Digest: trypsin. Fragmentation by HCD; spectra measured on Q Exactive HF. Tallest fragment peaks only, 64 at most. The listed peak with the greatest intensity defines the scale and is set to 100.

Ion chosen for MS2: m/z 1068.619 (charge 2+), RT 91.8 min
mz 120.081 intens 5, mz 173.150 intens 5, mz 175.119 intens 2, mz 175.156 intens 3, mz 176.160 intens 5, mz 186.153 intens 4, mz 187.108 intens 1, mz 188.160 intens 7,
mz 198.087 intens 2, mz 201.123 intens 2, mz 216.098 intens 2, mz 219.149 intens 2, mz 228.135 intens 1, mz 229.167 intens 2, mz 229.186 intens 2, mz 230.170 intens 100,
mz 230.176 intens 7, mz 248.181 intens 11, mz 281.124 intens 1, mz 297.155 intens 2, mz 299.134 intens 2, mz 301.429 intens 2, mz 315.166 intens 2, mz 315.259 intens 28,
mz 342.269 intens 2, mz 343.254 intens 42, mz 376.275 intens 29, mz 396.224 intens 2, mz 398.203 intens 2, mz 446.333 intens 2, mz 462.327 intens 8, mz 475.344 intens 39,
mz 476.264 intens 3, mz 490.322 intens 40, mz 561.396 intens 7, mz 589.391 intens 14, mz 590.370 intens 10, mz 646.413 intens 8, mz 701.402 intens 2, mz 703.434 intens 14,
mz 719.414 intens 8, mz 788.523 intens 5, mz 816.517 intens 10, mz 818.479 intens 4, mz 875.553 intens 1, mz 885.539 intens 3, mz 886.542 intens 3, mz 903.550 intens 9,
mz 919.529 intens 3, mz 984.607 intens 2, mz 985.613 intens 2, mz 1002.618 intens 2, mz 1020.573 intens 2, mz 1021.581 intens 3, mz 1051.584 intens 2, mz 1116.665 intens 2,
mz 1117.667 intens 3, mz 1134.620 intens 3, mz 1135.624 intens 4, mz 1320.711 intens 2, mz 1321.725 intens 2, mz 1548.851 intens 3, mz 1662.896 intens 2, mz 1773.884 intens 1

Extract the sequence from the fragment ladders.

The precursor ion at m/z 1068.619 carries charge 2+, so its neutral mass is 2135.223 Da.

y series read C-terminus first; origin at water plus a proton (19.018):
y1 376.275: +357.257 = K(+229.16)
y2 475.344: +99.069 = V
y3 590.370: +115.026 = D
y4 719.414: +129.044 = E
y5 818.479: +99.065 = V
y6 919.529: +101.050 = T
y7 1020.573: +101.044 = T
y8 1134.620: +114.047 = N
y? 1320.711: +186.091 = tentatively W, or S + V, order unknown
Between the last y ion and the whole peptide (MH+): 815.52 = a gap of unknown composition

From the N-terminus, the b series, with one proton (1.007) as its origin:
b1 343.254: +342.247 = L/I with the terminal +229.16
b2 490.322: +147.068 = F
b3 589.391: +99.069 = V
b4 646.413: +57.022 = G
b5 703.434: +57.021 = G
b6 816.517: +113.083 = L/I
b7 903.550: +87.033 = S
b8 1002.618: +99.068 = V
b9 1116.665: +114.047 = N

The spectrum matches [TMT6plex]-IFVGGLSVNTTVEDVK[TMT6plex], whose calculated mass is 2135.224 Da. Caveat: nothing in these steps tells L from I.

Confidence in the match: almost certain, 99%
Explained peaks:
m/z 120.08: immonium F
m/z 187.11: internal-SV
m/z 198.09: internal-NT-H2O
m/z 201.12: internal-LS
m/z 216.10: internal-NT
m/z 228.14: internal-GGL
m/z 230.17: cleaved tag
m/z 297.16: internal-VNT-H2O
m/z 315.17: internal-VNT
m/z 315.26: a1
m/z 343.25: b1
m/z 376.28: y1
m/z 462.33: a2
m/z 475.34: y2
m/z 490.32: b2
m/z 561.40: a3
m/z 589.39: b3
m/z 590.37: y3
m/z 646.41: b4
m/z 701.40: y4-H2O
m/z 703.43: b5
m/z 719.41: y4
m/z 788.52: a6
m/z 816.52: b6
m/z 818.48: y5
m/z 875.55: a7
m/z 885.54: b7-H2O
m/z 886.54: b7-H2O M+1
m/z 903.55: b7
m/z 919.53: y6
m/z 984.61: b8-H2O
m/z 985.61: b8-H2O M+1
m/z 1002.62: b8
m/z 1020.57: y7
m/z 1021.58: y7 M+1
m/z 1116.67: b9
m/z 1117.67: b9 M+1
m/z 1134.62: y8
m/z 1135.62: y8 M+1
m/z 1320.71: y10
m/z 1321.73: y10 M+1